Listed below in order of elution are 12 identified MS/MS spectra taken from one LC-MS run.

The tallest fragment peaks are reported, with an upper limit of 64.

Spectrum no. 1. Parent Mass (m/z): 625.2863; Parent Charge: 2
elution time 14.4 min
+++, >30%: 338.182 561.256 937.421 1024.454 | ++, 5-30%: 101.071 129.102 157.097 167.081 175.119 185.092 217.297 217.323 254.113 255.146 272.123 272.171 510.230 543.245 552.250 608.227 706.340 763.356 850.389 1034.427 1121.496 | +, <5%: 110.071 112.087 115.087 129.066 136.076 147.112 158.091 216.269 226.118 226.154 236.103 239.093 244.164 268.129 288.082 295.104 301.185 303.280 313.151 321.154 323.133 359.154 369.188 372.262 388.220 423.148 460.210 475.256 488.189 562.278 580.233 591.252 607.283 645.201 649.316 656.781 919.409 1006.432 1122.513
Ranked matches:
- GAPSSSGGSSSSGPK	0.99
Precursor error: -0.1 ppm
Order taken from the database: G1-A2
Peak assignments: {"101.07": "a2", "129.07": "b2", "129.10": "y1-H2O", "147.11": "y1", "157.10": "int PS-CO", "167.08": "int PS-H2O", "185.09": "int PS", "226.12": "b3", "226.15": "y2-H2O", "244.16": "y2", "254.11": "int PSS-H2O", "272.12": "int PSS", "301.19": "y3", "313.15": "b4", "359.15": "int PSSS", "388.22": "y4", "460.21": "y11-H2O++", "475.26": "y5", "552.25": "y13-H2O++", "561.26": "y13++", "562.28": "y6", "649.32": "y7", "706.34": "y8", "763.36": "y9", "850.39": "y10", "919.41": "y11-H2O", "937.42": "y11", "1006.43": "y12-H2O", "1024.45": "y12", "1121.50": "y13"}

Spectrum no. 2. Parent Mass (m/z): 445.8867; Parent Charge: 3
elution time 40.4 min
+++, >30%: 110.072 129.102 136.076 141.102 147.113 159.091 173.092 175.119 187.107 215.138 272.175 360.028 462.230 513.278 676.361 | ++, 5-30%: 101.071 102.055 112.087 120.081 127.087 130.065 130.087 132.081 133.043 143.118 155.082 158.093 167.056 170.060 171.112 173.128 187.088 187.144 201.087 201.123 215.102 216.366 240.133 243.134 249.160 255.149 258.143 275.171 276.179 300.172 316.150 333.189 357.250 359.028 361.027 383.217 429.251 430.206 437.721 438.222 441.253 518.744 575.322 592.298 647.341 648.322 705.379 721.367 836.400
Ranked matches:
- LWAEDSTEKEK	0.90
Precursor error: +2.1 ppm
Order taken from the database: L1-W2, A3-E4, S6-E10
Peak assignments: {"102.06": "imm. E", "129.10": "y1-H2O", "130.09": "y1-NH3", "147.11": "y1", "159.09": "imm. W", "258.14": "y2-H2O", "272.18": "a2", "300.17": "b2", "518.74": "y9++", "721.37": "y6", "836.40": "y7"}

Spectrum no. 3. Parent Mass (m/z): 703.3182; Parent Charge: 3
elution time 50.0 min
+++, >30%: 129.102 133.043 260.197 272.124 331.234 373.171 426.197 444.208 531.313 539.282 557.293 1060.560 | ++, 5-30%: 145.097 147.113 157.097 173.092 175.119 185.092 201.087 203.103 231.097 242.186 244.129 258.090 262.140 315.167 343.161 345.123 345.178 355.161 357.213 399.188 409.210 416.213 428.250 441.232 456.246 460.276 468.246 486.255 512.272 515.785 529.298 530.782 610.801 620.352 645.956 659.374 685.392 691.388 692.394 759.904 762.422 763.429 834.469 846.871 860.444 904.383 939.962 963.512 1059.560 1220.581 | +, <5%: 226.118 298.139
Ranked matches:
- TAKDSDDDDDVAVTVDRDR	0.90
Precursor error: +1.2 ppm
Order taken from the database: T1-A2, S5-D10, V11-D18
Peak assignments: {"145.10": "a2", "173.09": "b2", "175.12": "y1", "399.19": "b4-NH3", "416.21": "b4", "515.79": "y9++", "645.96": "y17+++", "846.87": "y15++", "904.38": "y16++"}

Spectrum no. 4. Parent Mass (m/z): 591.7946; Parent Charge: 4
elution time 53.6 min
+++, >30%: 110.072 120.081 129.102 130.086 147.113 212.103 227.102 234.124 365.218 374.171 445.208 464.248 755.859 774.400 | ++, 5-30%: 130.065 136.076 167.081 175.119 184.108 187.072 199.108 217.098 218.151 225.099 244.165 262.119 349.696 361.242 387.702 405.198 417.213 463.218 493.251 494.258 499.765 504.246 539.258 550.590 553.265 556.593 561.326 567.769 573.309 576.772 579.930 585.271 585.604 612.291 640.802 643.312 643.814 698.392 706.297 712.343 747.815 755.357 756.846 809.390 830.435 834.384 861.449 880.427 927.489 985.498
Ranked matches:
- REHASIDAQSGAGVPNPSTSASPK	0.90
Precursor error: +1.2 ppm
Order taken from the database: R1-D7, Q9-G11, P15-N16, P17-S22
Peak assignments: {"110.07": "imm. H", "129.10": "y1-H2O", "130.09": "y1-NH3", "147.11": "y1", "244.17": "y2", "387.70": "y8++", "405.20": "b7++", "493.25": "y10++", "539.26": "b10-H2O++", "567.77": "b11-H2O++", "576.77": "b11++", "612.29": "b12++", "640.80": "b13++", "774.40": "y8", "809.39": "b7", "880.43": "b8", "985.50": "y10"}

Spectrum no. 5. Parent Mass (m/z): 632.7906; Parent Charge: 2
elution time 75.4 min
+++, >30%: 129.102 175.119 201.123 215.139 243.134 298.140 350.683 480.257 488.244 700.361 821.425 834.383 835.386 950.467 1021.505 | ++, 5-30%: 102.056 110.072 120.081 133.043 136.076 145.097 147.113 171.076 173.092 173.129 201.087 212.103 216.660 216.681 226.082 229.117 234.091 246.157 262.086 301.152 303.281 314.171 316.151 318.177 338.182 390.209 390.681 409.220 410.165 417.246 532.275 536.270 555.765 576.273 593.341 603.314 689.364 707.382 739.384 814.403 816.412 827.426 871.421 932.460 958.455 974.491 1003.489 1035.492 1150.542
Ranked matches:
- C[+57.0215]TAGWLADGSAR	0.90
Precursor error: +0.0 ppm
Order taken from the database: C1-T2, G4-W5, A7-D8, G9-S10
Peak assignments: {"133.04": "a1", "175.12": "y1", "234.09": "a2", "246.16": "y2", "262.09": "b2", "390.21": "y4", "576.27": "y6", "689.36": "y7", "932.46": "y9", "1003.49": "y10"}
Probably mixed in: LEAENNLAAYR, 2+, precursor 632.32. Ions: b2 243.13, b3 314.17, y2 338.18, y3 409.22, y4 480.26, y5 593.34, y6 707.38, y7 821.43, y8 950.47, y9 1021.51, y10 1150.54

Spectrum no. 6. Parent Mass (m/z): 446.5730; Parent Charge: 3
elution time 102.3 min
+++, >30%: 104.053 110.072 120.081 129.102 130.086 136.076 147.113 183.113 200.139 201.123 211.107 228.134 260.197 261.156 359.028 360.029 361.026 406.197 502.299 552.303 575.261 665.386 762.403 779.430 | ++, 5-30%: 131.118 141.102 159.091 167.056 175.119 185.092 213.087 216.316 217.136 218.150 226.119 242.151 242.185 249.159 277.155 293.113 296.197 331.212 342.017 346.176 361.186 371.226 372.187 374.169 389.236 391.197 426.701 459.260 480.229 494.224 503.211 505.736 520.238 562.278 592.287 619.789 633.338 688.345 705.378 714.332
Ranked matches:
- KWYNLMIQNK	0.99
Precursor error: +0.7 ppm
Order taken from the database: K1-N4, I7-Q8
Peak assignments: {"104.05": "imm. M", "129.10": "y1-H2O", "130.09": "y1-NH3", "136.08": "imm. Y", "147.11": "y1", "159.09": "imm. W", "261.16": "y2", "372.19": "y3-NH3", "391.20": "int YNL", "502.30": "y4", "575.26": "b4-NH3", "592.29": "b4", "633.34": "y5", "688.35": "b5-NH3", "705.38": "b5"}

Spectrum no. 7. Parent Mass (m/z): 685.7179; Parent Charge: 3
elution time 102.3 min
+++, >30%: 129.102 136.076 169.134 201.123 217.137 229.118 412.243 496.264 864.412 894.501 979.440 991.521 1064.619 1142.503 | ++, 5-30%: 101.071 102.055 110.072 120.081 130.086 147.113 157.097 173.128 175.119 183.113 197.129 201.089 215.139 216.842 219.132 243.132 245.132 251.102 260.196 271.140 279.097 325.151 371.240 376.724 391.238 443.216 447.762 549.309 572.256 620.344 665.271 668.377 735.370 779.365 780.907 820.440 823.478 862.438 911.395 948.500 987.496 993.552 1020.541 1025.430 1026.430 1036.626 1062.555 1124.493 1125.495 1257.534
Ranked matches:
- VRPGSALAAAVAPPEPAEPVR	0.90
Precursor error: +2.2 ppm
Order taken from the database: V1-A8, P13-E15, P16-E18, P19-V20
Peak assignments: {"102.06": "imm. E", "120.08": "b2-NH3++", "175.12": "y1", "371.24": "y3", "376.72": "b8++", "412.24": "b9++", "447.76": "b10++", "496.26": "y9++", "668.38": "y6", "823.48": "b9", "991.52": "y9", "1036.63": "a12", "1062.56": "y10", "1064.62": "b12"}

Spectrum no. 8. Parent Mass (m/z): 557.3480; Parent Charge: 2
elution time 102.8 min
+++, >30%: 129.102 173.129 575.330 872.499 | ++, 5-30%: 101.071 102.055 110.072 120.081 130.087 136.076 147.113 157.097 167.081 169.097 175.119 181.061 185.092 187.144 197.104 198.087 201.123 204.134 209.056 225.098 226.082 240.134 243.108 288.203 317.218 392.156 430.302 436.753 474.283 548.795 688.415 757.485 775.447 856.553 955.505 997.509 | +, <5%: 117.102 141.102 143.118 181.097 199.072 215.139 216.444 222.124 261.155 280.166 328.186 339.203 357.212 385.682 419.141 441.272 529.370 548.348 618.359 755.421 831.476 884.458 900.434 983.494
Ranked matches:
- EKVDLVLLGK	0.90
Precursor error: +0.8 ppm
Order taken from the database: E1-K2, D4-L5
Peak assignments: {"102.06": "a1", "129.10": "y1-H2O", "130.09": "y1-NH3", "147.11": "y1", "204.13": "y2", "240.13": "b2-H2O", "317.22": "y3", "339.20": "b3-H2O", "357.21": "b3", "430.30": "y4", "529.37": "y5", "548.35": "parent-H2O++", "757.49": "y7", "856.55": "y8"}
Probably mixed in: QNPSITWIR, 2+, precursor 557.80. Ions: y1 175.12, b2 243.11, y2 288.20, y3 474.28, y4 575.33, y5 688.42, y6 775.45, y7 872.50

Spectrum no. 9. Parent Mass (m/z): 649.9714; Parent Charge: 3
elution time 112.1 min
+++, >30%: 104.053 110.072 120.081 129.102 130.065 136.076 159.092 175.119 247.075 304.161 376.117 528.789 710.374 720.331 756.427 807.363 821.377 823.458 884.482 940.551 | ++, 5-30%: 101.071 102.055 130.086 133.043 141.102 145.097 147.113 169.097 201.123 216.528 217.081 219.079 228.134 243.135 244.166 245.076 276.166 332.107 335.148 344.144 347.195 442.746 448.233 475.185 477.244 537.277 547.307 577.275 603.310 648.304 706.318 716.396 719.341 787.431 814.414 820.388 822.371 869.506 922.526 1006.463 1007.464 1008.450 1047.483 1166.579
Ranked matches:
- TDDVEAMSSQPALALDER	0.90
Precursor error: +1.7 ppm
Order taken from the database: T1-D2, V4-Q10, A14-D16
Peak assignments: {"101.07": "imm. Q", "102.06": "imm. E", "104.05": "imm. M", "175.12": "y1", "217.08": "b2", "304.16": "y2", "332.11": "b3", "442.75": "y8++", "603.31": "y5", "716.40": "y6", "787.43": "y7", "884.48": "y8"}

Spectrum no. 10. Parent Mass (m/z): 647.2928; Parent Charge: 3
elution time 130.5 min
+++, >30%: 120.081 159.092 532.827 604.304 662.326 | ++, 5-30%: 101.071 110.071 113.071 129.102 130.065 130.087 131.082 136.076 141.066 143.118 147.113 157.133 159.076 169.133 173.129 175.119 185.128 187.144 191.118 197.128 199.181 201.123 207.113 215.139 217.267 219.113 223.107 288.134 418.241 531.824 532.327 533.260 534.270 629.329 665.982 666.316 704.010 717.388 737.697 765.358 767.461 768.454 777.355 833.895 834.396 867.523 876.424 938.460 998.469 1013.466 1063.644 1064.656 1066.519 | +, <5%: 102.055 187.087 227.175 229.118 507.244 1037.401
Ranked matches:
- FSGLDQC[+57.0215]DGGWLADGSVR	0.90
Precursor error: +1.8 ppm
Order taken from the database: F1-G10, A13-D14, G15-V17
Peak assignments: {"101.07": "imm. Q", "120.08": "imm. F", "159.09": "imm. W", "175.12": "y1", "207.11": "a2", "418.24": "y4", "604.30": "y6", "717.39": "y7", "1037.40": "b10"}

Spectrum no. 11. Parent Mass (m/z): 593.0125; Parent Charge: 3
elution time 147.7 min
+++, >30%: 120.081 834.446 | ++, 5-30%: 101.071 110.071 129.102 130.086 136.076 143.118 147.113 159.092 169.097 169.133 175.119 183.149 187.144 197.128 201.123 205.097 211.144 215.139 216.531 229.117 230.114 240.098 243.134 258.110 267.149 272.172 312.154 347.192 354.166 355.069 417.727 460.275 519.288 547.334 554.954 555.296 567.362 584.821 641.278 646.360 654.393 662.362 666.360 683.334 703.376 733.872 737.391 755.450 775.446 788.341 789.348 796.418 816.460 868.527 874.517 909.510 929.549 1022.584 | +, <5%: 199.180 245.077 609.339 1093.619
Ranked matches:
- DLKPDNLLITSLGHIK	0.99
Precursor error: +0.6 ppm
Order taken from the database: D1-L2, K3-N6, L12-I15
Peak assignments: {"110.07": "imm. H", "129.10": "y1-H2O", "130.09": "y1-NH3", "147.11": "y1", "201.12": "a2", "229.12": "b2", "567.36": "y5", "654.39": "y6", "683.33": "b6", "755.45": "y7", "796.42": "b7", "868.53": "y8", "909.51": "b8", "1022.58": "b9"}
Probably mixed in: IPVDEEAFVIDFKPR, 3+, precursor 592.32. Ions: y1 175.12, b2 211.14, y2 272.17, y4 547.33, y5 662.36, y6 775.45, y7 874.52

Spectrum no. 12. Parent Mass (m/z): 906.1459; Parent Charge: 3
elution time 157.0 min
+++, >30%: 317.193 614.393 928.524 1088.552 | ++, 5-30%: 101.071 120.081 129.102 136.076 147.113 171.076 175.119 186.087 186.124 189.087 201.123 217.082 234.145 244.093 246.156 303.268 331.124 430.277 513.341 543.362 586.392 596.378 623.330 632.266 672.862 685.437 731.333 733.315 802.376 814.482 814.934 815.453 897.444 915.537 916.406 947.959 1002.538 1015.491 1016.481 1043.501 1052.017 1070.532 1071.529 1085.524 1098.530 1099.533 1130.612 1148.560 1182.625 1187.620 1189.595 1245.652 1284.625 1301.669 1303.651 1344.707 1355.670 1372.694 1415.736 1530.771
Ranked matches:
- KLASLTPGFSGADVANVC[+57.0215]NEAALIAAR	0.99
Precursor error: +5.3 ppm
Order taken from the database: K1-L5, P7-F9, S10-A12
Peak assignments: {"120.08": "imm. F", "175.12": "y1", "186.09": "int AN", "201.12": "int SL", "244.09": "int NE", "246.16": "y2", "317.19": "y3", "331.12": "int SGAD", "430.28": "y4", "513.34": "b5", "543.36": "y5", "586.39": "a6", "596.38": "b6-H2O", "614.39": "b6", "623.33": "b13++", "672.86": "b14++", "685.44": "y7", "814.48": "y8", "814.93": "b17++", "915.54": "b9", "928.52": "y9", "1016.48": "b20++", "1043.50": "b21-NH3++", "1052.02": "b21++", "1070.53": "y10-H2O", "1071.53": "y10-NH3", "1088.55": "y10", "1130.61": "b12", "1187.62": "y11", "1245.65": "b13", "1284.63": "y12-NH3", "1301.67": "y12", "1344.71": "b14", "1355.67": "y13-NH3", "1372.69": "y13", "1415.74": "b15"}

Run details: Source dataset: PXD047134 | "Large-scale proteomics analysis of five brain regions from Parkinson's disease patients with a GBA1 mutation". Origin (species): Homo sapiens. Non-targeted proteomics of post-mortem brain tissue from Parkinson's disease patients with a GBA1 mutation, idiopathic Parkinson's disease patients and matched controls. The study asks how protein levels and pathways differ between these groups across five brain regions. The sample: material: brain tissue; clinical group: idiopathic Parkinson's disease. Proteins were subjected to digestion with trypsin. Mass spectrometer Q Exactive HF, fragmentation HCD.